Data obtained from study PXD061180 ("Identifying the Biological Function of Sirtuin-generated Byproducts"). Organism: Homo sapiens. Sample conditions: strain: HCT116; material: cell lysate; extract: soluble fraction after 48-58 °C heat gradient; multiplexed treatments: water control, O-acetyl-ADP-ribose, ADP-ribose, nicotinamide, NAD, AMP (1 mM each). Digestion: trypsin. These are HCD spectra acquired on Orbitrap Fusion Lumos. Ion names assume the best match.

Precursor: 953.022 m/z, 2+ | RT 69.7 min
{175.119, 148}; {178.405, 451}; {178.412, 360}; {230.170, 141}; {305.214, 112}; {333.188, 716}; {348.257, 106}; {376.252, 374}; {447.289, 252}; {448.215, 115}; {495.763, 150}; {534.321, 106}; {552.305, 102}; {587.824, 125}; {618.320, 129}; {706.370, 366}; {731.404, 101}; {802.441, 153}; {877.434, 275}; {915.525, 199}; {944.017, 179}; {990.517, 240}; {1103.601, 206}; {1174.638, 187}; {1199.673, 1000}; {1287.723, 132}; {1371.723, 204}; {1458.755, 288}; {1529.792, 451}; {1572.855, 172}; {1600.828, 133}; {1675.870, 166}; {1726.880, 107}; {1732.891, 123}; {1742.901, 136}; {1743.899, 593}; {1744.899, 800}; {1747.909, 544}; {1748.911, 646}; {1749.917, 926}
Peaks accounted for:
ion	m/z
y(1)	175.119
y(3)	333.188
y(4)	448.215
y(6)	618.320
y(7)	731.404
y(8)	802.441
y(9)	915.525
y(12)	1199.673
y(14)	1371.723
y(15)	1458.755
y(16)	1529.792
b(1)	376.252
b(2)	447.289
b(3)	534.321
b(5)	706.370
b(7)	877.434
b(8)	990.517
b(9)	1103.601
b(10)	1174.638
b(11)	1287.723
b(14)	1572.855
a(1)	348.257
p-H2O++	944.017
intact tag	305.214
Candidates:
1. (tmtpro)-AASGDGNILALAVDASR - 0.99
Modified residues: a TMTpro tag on the N-terminus
Cleavages seen: 12 of 16
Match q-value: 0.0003
Protein match: Methylmalonyl-CoA mutase, mitochondrial (MMUT, P22033)
Precursor neutral mass: 1904.029 Da